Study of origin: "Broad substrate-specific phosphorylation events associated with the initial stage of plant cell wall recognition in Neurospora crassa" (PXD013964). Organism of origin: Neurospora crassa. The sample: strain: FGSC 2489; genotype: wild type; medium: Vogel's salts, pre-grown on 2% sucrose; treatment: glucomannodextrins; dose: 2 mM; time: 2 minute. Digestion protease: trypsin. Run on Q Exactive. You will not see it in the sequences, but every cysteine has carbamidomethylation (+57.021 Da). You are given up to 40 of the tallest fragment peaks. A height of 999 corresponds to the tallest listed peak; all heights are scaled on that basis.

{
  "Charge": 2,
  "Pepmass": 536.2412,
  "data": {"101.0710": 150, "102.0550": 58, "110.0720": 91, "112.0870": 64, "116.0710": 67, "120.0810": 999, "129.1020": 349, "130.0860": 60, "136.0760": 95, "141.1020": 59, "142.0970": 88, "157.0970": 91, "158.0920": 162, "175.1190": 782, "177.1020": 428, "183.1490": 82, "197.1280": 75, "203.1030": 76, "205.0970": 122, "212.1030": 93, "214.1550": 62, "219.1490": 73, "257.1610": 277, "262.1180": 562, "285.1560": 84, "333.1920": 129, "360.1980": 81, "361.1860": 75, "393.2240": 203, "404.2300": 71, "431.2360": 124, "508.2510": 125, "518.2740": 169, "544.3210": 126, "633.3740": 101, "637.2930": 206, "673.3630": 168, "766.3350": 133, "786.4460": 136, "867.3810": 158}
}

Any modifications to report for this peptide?
None to report.

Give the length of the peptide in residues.
Length: 9 residues.

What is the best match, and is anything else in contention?
GFTEEDFAR
Confidence: 99%

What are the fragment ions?
y_1	175.1190
y_3	393.2240
y_4	508.2510
y_5	637.2930
y_6	766.3350
y_7	867.3810
b_2	205.0970
y_1-17	158.0920
a_2	177.1020
immonium E	102.0550
immonium R-17	112.0870
immonium F	120.0810

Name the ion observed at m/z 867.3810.
The ion at m/z 867.3810 is y_7, corresponding to the last 7 residues (TEEDFAR), charge 1+.

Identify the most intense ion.
Ion immonium F is the peak at m/z 120.0810: the immonium ion of phenylalanine.

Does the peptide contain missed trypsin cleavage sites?
None present.